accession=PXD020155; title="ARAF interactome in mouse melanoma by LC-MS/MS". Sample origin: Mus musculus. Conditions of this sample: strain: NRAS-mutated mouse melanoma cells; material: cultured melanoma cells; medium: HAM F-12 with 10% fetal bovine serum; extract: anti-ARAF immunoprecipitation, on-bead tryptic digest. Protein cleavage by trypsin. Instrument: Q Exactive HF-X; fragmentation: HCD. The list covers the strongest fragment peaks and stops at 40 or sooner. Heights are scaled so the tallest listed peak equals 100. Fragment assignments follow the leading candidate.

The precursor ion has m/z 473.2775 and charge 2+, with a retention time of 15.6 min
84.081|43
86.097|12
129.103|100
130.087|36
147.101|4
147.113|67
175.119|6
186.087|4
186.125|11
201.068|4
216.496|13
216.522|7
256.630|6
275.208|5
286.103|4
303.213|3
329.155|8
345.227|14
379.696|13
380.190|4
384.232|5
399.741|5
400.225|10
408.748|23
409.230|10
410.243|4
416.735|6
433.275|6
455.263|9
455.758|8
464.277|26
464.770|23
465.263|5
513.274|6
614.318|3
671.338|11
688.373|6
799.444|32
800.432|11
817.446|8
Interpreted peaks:
m/z 147.113: y1
m/z 275.208: y2
m/z 433.275: y4
m/z 416.735: y7²⁺
m/z 384.232: b3
m/z 513.274: b4
m/z 614.318: b5
m/z 671.338: b6
m/z 799.444: b7
m/z 400.225: b7²⁺
m/z 129.103: y1-H2O
m/z 130.087: y1-NH3
m/z 464.277: parent-H2O²⁺
m/z 464.770: parent-NH3²⁺
m/z 186.125: int GK
m/z 84.081: Imm-K-NH3
m/z 86.097: Imm-L/I
Peptide call: LNRETGKK
How sure: 0.99
Competing matches: none found
PTMs: none; Calculated monoisotopic mass: 944.5403 Da; Precursor error: +0.1 ppm; Intensity explained: 69%; Backbone bonds with an ion: 6 of 7; Protein's organism: Mus musculus; Neutral mass: 944.540 Da; Order not fixed by the main ion series: N2-R3